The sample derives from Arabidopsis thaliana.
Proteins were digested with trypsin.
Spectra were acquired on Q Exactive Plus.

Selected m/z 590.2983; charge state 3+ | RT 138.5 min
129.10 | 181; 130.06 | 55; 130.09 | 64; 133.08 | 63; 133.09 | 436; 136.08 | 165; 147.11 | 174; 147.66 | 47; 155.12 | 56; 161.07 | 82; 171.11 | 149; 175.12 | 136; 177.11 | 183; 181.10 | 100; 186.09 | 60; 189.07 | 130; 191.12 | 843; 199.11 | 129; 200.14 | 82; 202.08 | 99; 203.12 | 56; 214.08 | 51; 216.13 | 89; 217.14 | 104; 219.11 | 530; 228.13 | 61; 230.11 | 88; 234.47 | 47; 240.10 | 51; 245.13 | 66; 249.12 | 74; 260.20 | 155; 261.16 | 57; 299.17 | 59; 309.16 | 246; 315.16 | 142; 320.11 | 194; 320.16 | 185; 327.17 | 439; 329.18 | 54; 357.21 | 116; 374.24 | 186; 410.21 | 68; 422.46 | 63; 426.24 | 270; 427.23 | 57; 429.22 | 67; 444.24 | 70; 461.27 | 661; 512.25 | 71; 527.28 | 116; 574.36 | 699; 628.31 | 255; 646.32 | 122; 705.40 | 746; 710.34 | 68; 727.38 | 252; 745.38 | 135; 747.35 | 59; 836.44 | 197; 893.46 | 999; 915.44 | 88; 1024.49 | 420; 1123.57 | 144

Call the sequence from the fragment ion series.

Charge 3+ and m/z 590.2983 put the neutral mass of the precursor at 1767.873 Da.

The y ladder begins at 19.018 (water plus a proton) and is read from the C-terminus:
y1 147.11: +128.09 = K
y2 260.20: +113.09 = L/I
y3 374.24: +114.04 = N
y4 461.27: +87.03 = S
y5 574.36: +113.09 = L/I
y6 705.40: +131.04 = M
y7 836.44: +131.04 = M
y8 893.46: +57.02 = G
y9 1024.49: +131.03 = M
y10 1123.57: +99.08 = V
Mass difference, last y ion to MH+: 645.31 = a stretch of undetermined residues

b fragments, read from the N-terminus, starting with one proton (1.007):
b2 219.11: +218.10 = a mass that would fit A + F
b3 320.16: +101.05 = T
b ion 646.32: +326.16 = a stretch of undetermined residues
b ion 745.38: +99.06 = V

Together the steps give [gap 218.10]T[gap 326.16]VMGMMLSNLK, with each open stretch written as its mass. Read L as L or I.

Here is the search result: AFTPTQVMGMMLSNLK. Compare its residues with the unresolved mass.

Gap 218.10 -> AF (218.106)
Gap 326.16 -> PTQ (326.159)
Calculated mass 1767.872 Da; observed 1767.873 Da.

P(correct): 99%
Peak annotations:
m/z 129.10: y1-H2O
m/z 130.09: y1-NH3
m/z 147.11: y1
m/z 161.07: int. MG-CO
m/z 171.11: int. TP-CO
m/z 181.10: int. TP-H2O
m/z 189.07: int. MG
m/z 191.12: a2
m/z 199.11: int. TP
m/z 200.14: int. QV-CO
m/z 202.08: int. SN
m/z 217.14: int. ML-CO
m/z 219.11: b2
m/z 228.13: int. QV
m/z 230.11: int. TQ
m/z 245.13: int. ML
m/z 249.12: int. FT
m/z 260.20: y2
m/z 309.16: int. PTQ-H2O
m/z 315.16: int. LSN
m/z 320.11: int. MGM
m/z 320.16: b3
m/z 327.17: int. PTQ
m/z 329.18: int. TQV
m/z 357.21: y3-NH3
m/z 374.24: y3
m/z 410.21: y7-NH3^2
m/z 426.24: int. PTQV
m/z 444.24: y4-NH3
m/z 461.27: y4
m/z 574.36: y5
m/z 628.31: b6-H2O
m/z 646.32: b6
m/z 705.40: y6
m/z 727.38: b7-H2O
m/z 745.38: b7
m/z 836.44: y7
m/z 893.46: y8
m/z 915.44: b9-H2O
m/z 1024.49: y9
m/z 1123.57: y10